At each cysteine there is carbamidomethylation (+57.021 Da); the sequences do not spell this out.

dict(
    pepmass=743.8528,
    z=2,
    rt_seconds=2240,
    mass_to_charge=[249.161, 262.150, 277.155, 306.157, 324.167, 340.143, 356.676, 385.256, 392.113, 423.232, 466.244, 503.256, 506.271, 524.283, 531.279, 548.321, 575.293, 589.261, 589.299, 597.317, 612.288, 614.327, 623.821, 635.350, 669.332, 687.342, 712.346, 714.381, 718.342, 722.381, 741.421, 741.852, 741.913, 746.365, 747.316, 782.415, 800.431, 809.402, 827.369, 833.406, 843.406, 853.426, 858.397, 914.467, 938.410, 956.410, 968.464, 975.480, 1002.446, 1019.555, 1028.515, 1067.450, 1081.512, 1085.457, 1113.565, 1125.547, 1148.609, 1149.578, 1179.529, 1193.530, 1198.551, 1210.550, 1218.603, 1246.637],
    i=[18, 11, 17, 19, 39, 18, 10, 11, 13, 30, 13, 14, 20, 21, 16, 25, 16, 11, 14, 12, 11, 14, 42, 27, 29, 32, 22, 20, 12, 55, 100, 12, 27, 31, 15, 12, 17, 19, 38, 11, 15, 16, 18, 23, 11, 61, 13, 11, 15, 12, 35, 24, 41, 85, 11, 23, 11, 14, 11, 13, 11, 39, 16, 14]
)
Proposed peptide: YIENNMSSPYLR (0.99)
Modified residues: none; Molecular formula: C65H99N17O21S; Calculated mass: 1485.6922 Da; Explained intensity: 18%; Cleavages seen: 6 of 11; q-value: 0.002; Precursor neutral mass: 1485.691 Da; Order not fixed by the main ion series: Y1-I2, P9-R12
Fragment annotation:
  249.161 a2
  277.155 b2
  548.321 y4
  635.350 y5
  722.381 y6
  747.316 b6-H2O
  853.426 y7
  1081.512 y9
  1193.530 y10-NH3
  1210.550 y10
Further peaks fit a co-eluting peptide: M(+15.99)EDTNASVDPPKDGFTDLEK, 3+, precursor 742.34. Ions: b3 392.113, y7 809.402, y10 1149.578, y11 1246.637

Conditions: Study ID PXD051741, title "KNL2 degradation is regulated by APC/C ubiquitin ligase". Organism of origin: Arabidopsis thaliana. Conditions of this sample: extract: IgG bead affinity purification, in-gel tryptic digest. Proteolysis was carried out with trypsin. Tandem mass spectra were obtained on maXis.